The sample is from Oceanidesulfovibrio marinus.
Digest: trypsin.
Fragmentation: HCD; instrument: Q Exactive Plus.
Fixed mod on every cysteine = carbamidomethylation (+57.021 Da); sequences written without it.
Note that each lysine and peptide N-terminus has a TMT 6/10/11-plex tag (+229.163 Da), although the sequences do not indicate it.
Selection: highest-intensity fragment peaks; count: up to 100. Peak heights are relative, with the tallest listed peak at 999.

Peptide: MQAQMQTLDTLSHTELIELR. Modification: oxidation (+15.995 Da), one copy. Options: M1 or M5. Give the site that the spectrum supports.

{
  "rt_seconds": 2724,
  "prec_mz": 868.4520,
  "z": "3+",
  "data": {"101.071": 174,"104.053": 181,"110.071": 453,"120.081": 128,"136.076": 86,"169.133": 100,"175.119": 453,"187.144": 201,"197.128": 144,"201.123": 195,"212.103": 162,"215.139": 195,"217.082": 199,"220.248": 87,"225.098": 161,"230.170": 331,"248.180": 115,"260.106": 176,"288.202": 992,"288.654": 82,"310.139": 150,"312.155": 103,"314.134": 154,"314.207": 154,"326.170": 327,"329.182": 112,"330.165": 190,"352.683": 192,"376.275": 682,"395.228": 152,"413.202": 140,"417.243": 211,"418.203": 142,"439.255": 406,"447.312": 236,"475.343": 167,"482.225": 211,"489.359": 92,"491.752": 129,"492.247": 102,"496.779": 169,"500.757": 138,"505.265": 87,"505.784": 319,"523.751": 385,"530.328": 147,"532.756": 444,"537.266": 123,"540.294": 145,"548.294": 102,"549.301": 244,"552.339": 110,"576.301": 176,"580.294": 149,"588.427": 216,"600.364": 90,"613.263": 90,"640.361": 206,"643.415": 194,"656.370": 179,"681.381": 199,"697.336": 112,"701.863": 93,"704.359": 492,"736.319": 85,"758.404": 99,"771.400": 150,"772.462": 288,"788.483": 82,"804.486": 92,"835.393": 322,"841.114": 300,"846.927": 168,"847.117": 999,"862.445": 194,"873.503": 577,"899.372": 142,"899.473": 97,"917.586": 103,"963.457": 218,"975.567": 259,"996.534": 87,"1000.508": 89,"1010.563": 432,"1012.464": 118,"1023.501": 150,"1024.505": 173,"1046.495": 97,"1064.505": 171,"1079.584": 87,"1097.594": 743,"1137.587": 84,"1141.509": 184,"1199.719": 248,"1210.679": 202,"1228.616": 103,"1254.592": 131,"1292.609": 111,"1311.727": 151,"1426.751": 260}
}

The fragment evidence, b2 at 505.265, b3 at 576.301 and b4 at 704.359, agrees with M1 but not with M5. The site is M1, and the peptide is written M(ox)QAQMQTLDTLSHTELIELR.

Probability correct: 99%
Fragment matches:
101.071 → imm. Q
104.053 → imm. M
110.071 → imm. H
175.119 → y1
230.170 → intact tag
288.202 → y2
312.155 → internal TLD-H2O
330.165 → internal TLD
417.243 → y3
496.779 → y8-H2O++
505.265 → b2
505.784 → y8++
530.328 → y4
540.294 → y9-H2O++
549.301 → y9++
576.301 → b3
640.361 → b4-CH4SO
643.415 → y5
656.370 → y11++
704.359 → b4
771.400 → b5-CH4SO
772.462 → y6
835.393 → b5
847.117 → parent-CH4SO+++
862.445 → parent-H2O+++
873.503 → y7
963.457 → b6
1000.508 → b7-CH4SO
1010.563 → y8
1046.495 → b7-H2O
1064.505 → b7
1079.584 → y9-H2O
1097.594 → y9
1210.679 → y10
1228.616 → b9-CH4SO
1292.609 → b9
1311.727 → y11
1426.751 → y12